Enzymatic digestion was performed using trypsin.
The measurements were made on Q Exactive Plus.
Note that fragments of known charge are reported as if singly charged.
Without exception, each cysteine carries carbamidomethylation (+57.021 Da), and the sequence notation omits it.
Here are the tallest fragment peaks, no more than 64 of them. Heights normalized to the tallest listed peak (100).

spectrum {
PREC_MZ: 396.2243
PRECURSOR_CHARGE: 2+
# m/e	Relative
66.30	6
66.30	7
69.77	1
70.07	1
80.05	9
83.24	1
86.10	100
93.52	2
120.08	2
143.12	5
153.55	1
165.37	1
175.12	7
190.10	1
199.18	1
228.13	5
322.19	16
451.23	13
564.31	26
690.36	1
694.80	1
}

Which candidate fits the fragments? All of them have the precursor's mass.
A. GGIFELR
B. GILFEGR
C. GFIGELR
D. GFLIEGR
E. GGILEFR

E. The counts of b and y ions that match are 3 for A, 1 for B, 1 for C, 1 for D and 5 for E.

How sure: 99%
Fragment ions: imm. L/I at 86.10; imm. F at 120.08; y1 at 175.12; b3 at 228.13; y2 at 322.19; y3 at 451.23; y4 at 564.31